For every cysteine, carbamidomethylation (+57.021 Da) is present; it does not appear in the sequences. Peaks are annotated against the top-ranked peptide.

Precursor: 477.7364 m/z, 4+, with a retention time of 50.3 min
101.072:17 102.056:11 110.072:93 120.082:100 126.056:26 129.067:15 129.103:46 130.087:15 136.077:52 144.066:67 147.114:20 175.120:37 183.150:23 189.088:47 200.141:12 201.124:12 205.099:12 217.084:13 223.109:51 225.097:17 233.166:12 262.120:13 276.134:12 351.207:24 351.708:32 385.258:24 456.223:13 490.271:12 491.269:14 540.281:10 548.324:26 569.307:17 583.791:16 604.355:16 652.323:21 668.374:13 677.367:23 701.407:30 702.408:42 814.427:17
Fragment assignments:
m/z 175.120: y1+
m/z 385.258: y3+
m/z 548.324: y4+
m/z 677.367: y5+
m/z 814.427: y6+
m/z 540.281: y8++
m/z 583.791: y9++
m/z 652.323: y10++
m/z 217.084: b2+
m/z 189.088: a2+
m/z 129.067: int. GA
m/z 101.072: imm Q
m/z 102.056: imm E
m/z 110.072: imm H
m/z 120.082: imm F
m/z 136.077: imm Y
Top hit: DTGAFLHSHQHEYPLR [high]
Calculated mass: 1906.9074 Da; Precursor error: +4.7 ppm; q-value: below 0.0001; Protein match: Dolichyl-phosphate-mannose--protein mannosyltransferase 4 (PMT4, Q59X23); Residues: 340-355; Taxon: Candida albicans; Measured neutral mass: 1906.916 Da; Residues the ladder does not order: D1-T2, G3-L6, H9-Q10, P14-L15

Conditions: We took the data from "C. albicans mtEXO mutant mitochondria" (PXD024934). The sample originates from Candida albicans. Conditions of this sample: material: isolated mitochondria; extract: FASP trypsin digest. Peptides were produced with trypsin as the protease. Spectra were recorded on LTQ Orbitrap Elite using HCD fragmentation.